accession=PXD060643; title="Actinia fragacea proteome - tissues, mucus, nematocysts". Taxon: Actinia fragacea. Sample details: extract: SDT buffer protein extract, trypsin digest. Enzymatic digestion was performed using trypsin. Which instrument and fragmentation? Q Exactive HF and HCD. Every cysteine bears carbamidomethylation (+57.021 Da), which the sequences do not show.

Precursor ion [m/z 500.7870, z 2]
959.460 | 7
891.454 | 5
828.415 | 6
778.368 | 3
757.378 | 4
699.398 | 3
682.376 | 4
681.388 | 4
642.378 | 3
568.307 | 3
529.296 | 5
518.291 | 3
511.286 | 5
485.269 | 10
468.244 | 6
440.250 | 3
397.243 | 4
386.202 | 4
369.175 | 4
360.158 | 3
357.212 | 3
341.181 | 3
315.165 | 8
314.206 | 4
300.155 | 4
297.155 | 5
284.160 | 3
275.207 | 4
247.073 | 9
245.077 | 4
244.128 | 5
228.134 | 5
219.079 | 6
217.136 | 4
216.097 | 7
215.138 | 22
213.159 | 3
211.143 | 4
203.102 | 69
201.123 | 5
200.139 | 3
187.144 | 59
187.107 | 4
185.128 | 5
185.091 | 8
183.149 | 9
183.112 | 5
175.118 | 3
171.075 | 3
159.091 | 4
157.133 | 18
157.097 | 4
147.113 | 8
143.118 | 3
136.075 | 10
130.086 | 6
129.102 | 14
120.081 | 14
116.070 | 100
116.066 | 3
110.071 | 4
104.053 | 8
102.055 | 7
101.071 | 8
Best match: TIVTNIGVSP (99%)
Mass error: -0.6 ppm
Explained intensity: 65%
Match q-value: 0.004
Protein: Uncharacterized protein LOC116290232 (LOC116290232, A0A6P8H9G2)
Residues: 31-40
Observed mass: 999.559 Da
Termini: one end was not made by the enzyme
Residues the ladder does not order: T1-I2, T4-N5
Fragment ions: 116.070 (y1), 129.102 (internal GV-CO), 157.097 (internal GV), 183.112 (internal VT-H2O), 185.091 (y2-H2O), 187.107 (internal VS), 187.144 (a2), 200.139 (internal NI-CO), 201.123 (internal VT), 203.102 (y2), 213.159 (internal IV), 215.138 (b2), 216.097 (internal TN), 228.134 (internal NI), 244.128 (internal GVS), 284.160 (y3-H2O), 297.155 (internal VTN-H2O), 314.206 (b3), 315.165 (internal VTN), 341.181 (y4-H2O), 357.212 (internal IGVS), 386.202 (internal TNIG), 397.243 (b4-H2O), 511.286 (b5-H2O), 529.296 (b5), 568.307 (y6-H2O), 642.378 (b6), 681.388 (b7-H2O), 682.376 (b7-NH3), 699.398 (b7)